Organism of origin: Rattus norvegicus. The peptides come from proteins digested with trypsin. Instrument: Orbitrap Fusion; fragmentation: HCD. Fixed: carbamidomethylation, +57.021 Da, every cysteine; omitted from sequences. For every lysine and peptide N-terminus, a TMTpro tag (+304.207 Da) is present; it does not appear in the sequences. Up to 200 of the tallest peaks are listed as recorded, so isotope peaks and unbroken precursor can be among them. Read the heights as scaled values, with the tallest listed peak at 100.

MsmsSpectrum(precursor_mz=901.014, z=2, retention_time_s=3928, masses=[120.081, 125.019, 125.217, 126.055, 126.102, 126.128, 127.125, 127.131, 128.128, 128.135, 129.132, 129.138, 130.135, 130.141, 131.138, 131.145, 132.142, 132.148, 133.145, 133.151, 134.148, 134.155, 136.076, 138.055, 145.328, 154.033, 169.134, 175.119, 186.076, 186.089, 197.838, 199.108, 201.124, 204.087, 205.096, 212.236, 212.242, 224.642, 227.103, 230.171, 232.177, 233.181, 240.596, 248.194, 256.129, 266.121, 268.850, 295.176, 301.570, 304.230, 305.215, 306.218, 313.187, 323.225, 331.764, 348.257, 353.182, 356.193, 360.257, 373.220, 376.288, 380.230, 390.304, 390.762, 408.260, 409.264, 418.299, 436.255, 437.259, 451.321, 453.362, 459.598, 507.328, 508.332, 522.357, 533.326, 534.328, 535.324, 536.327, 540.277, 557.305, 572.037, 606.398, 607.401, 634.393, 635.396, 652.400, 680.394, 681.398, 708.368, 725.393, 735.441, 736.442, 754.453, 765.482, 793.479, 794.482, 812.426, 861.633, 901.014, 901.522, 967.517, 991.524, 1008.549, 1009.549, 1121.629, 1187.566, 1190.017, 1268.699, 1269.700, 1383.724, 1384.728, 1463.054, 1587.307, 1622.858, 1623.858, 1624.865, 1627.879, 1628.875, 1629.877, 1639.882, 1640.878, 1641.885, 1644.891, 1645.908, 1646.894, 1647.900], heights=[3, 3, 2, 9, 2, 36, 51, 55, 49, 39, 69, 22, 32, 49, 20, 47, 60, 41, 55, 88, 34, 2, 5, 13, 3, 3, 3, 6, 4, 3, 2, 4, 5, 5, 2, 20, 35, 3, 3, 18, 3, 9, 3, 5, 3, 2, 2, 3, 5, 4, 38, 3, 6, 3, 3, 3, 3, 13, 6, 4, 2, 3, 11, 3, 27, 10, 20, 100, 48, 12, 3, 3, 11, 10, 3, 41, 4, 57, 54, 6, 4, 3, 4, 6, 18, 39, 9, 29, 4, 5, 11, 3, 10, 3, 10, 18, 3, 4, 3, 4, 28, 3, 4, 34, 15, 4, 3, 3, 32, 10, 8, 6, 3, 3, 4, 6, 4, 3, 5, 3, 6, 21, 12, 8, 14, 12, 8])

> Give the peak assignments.
175.119 [y1] | 373.220 [y3] | 557.305 [y5] | 725.393 [y7] | 812.426 [y8] | 1008.549 [y10] | 1121.629 [y11] | 1268.699 [y12] | 1383.724 [y13] | 418.299 [b1] | 533.326 [b2] | 680.394 [b3] | 793.479 [b4] | 356.193 [y3-NH3] | 540.277 [y5-NH3] | 708.368 [y7-NH3] | 991.524 [y10-NH3] | 390.304 [a1] | 652.400 [a3] | 765.482 [a4] | 901.014 [p^2] | 256.129 [int. SPA] | 353.182 [int. SPAP] | 120.081 [imm(F)] | 305.215 [cleaved tag] | 126.128 [reporter] | 127.125 [reporter] | 127.131 [reporter] | 128.128 [reporter] | 128.135 [reporter] | 129.132 [reporter] | 129.138 [reporter] | 130.135 [reporter] | 130.141 [reporter] | 131.138 [reporter] | 131.145 [reporter] | 132.142 [reporter] | 132.148 [reporter] | 133.145 [reporter] | 133.151 [reporter] | 134.148 [reporter] | 134.155 [reporter] | 306.218 [cleaved tag 13C] | 534.328 [b2 13C] | 681.398 [b3 13C] | 794.482 [b4 13C] | 1009.549 [y10 13C] | 1269.700 [y12 13C] | 1384.728 [y13 13C]

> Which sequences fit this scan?
  IDFIPVSPAPSPTR | 0.99